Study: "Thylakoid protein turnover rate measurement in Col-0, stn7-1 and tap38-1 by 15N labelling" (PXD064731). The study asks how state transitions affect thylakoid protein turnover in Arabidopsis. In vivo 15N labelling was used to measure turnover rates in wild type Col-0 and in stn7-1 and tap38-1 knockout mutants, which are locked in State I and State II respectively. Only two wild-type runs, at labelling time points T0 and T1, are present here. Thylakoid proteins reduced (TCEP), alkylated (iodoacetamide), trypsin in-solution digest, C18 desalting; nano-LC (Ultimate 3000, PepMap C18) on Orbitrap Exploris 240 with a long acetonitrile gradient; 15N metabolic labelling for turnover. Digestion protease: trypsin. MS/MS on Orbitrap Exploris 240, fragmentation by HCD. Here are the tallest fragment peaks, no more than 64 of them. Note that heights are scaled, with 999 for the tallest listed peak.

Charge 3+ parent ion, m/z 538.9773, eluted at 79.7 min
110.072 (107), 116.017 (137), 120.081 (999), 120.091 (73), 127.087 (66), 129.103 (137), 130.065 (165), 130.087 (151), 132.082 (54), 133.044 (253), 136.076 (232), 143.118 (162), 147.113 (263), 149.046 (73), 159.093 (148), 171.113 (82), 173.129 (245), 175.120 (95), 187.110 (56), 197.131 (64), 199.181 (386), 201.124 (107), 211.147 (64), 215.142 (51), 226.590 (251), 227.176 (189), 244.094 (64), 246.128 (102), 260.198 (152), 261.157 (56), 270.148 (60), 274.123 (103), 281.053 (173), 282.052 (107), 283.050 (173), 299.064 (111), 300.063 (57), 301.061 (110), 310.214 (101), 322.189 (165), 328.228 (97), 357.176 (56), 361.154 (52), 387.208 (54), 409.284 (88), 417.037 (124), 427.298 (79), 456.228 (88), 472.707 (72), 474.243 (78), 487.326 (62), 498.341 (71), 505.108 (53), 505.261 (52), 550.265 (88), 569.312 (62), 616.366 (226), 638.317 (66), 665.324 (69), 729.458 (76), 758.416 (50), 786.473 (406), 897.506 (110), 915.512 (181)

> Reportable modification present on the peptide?
Yes, namely carbamidomethylation on C5.

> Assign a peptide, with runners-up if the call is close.
1. IITVC[Carbamidomethyl]LEGLENILK - 99%

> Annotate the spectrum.
786.473,y7
199.181,a2
147.113,y1
133.044,Imm-C(cam)
616.366,y5
227.176,b2
915.512,y8
260.198,y2
130.087,y1-NH3
129.103,y1-H2O
897.506,y8-H2O
310.214,b3-H2O
328.228,b3
409.284,b4-H2O
427.298,b4
474.243,internal ITVC[Carbamidomethyl]
729.458,y6
487.326,y4
569.312,b5-H2O
357.176,internal LEN
361.154,internal TVC[Carbamidomethyl]

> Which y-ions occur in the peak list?
y1, y2, y4, y5, y6, y7 and y8.

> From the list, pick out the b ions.
b2, b3 and b4.